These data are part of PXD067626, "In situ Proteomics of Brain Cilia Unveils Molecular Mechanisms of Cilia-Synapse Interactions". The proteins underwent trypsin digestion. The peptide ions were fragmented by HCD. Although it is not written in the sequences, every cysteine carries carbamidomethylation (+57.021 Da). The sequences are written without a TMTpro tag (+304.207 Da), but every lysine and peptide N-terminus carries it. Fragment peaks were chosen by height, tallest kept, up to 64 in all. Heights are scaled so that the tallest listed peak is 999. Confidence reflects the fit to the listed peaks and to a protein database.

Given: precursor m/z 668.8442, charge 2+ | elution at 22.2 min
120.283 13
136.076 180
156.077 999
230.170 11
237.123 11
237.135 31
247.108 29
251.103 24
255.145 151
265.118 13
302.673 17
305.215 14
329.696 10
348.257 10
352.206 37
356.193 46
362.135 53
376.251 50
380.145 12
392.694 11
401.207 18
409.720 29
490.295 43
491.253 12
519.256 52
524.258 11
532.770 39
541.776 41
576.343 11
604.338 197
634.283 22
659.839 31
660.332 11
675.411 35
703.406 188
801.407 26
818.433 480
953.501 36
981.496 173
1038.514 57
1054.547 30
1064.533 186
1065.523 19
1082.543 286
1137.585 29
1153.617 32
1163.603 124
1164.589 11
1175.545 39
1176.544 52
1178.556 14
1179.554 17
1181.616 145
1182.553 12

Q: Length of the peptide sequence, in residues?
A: Residues: 9.

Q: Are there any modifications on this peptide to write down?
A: The answer is no.

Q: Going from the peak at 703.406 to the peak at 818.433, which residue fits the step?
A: The peaks are 115.027 apart, matching aspartate (D) with residue mass 115.027.

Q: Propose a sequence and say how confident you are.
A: ANNVDYTVH - 99%

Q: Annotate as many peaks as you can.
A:
156.077,y1
818.433,b5
1082.543,b7
604.338,b3
703.406,b4
1064.533,b7-H2O
136.076,imm. Y
981.496,b6
255.145,y2
1181.616,b8
1163.603,b8-H2O
362.135,internal DYT-H2O
519.256,y4
376.251,b1
356.193,y3
490.295,b2
953.501,a6
675.411,a4
1153.617,a8
659.839,prec-H2O^2+
237.135,y2-H2O
1054.547,a7
247.108,internal YT-H2O
801.407,b5-NH3
634.283,y5
1065.523,b7-NH3
305.215,cleaved tag
265.118,internal YT
380.145,internal DYT
1164.589,b8-NH3
660.332,prec-NH3^2+
576.343,a3
237.123,internal YT-CO
348.257,a1

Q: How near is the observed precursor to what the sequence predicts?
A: The m/z calculates to 668.8445, so the error is -0.4 ppm.